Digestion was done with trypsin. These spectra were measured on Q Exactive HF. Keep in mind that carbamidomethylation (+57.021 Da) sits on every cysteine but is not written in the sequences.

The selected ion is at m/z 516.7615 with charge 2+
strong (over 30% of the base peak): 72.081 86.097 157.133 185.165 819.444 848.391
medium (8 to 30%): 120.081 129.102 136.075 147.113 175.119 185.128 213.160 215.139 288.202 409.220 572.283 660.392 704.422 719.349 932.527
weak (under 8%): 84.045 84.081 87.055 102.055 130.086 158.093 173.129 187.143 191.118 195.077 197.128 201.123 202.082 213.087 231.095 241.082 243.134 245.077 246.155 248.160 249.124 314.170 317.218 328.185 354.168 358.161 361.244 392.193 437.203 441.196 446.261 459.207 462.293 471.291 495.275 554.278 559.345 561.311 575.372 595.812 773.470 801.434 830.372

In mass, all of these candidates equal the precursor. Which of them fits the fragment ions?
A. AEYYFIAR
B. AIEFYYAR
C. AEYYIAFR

AIEFYYAR, choice B.

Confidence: near certain
Explained peaks:
  175.119 y1
  246.155 y2
  409.220 y3
  572.283 y4
  719.349 y5
  848.391 y6
  185.128 b2
  314.170 b3
  158.093 y1-NH3
  392.193 y3-NH3
  157.133 a2
  215.139 internal-IE-CO
  243.134 internal-IE
  84.045 Imm-E-H2O
  86.097 Imm-L/I
  102.055 Imm-E
  120.081 Imm-F
  136.075 Imm-Y
Apparently also in the isolation window: VLDELTLTK, charge 2, m/z 516.30; its peaks: y1 147.113, b2 213.160, y2 248.160, b3 328.185, y3 361.244, y4 462.293, y5 575.372, y6 704.422, y7 819.444, y8 932.527